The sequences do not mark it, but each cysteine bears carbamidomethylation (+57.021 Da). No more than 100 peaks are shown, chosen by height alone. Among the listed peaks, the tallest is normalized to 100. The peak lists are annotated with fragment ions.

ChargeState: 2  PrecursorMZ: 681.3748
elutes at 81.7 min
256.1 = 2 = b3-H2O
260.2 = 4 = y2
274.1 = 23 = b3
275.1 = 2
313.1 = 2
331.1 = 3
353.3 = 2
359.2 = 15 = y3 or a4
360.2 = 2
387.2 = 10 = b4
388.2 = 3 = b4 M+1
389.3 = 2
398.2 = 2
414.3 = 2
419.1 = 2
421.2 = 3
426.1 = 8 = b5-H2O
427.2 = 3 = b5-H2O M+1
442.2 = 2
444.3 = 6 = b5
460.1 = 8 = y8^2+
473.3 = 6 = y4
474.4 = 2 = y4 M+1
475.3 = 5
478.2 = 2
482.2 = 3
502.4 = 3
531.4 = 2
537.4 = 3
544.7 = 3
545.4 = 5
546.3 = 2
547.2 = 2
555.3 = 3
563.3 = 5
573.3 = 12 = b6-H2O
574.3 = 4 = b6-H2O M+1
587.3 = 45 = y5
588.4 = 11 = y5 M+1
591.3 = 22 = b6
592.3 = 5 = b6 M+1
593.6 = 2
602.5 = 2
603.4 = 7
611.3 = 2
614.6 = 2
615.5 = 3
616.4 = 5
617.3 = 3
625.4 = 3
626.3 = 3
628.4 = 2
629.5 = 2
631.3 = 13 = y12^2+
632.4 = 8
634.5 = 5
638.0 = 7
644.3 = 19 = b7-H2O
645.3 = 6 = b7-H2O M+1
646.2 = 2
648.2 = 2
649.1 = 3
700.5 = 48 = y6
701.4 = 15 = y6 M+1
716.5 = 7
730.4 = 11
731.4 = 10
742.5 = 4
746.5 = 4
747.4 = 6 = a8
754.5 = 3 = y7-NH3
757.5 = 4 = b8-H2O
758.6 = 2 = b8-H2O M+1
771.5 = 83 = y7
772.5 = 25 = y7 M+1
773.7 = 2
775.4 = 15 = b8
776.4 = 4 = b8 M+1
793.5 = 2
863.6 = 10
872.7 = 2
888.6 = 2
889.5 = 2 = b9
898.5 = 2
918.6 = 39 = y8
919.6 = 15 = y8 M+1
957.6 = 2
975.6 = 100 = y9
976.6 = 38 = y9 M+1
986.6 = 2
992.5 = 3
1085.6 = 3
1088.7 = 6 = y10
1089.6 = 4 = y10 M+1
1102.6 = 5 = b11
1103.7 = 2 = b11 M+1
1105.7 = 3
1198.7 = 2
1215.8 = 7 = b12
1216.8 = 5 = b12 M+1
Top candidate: TGDIGFAINNVIK
Estimated probability: 99%
Calculated monoisotopic mass: 1360.7351 Da
Precursor mass error: -0.0 ppm
Share of listed intensity explained: 77%
Bond coverage: 10 of 12
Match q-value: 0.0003
Precursor neutral mass: 1360.735 Da
Order not fixed by the main ion series: G2-D3, N10-V11

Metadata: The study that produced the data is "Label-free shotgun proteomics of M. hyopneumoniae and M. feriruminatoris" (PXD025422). Species in the dataset: Mesomycoplasma hyopneumoniae 232 and Mycoplasma feriruminatoris. Conditions of this sample: strain: 232; material: cells; medium: Hayflick medium without glucose with 0.5% sodium pyruvate; time: 48 h growth. Protein cleavage by trypsin. Recorded with CID fragmentation (instrument: LTQ Orbitrap Velos). MS2 resolution: low (0.5 m/z tolerance).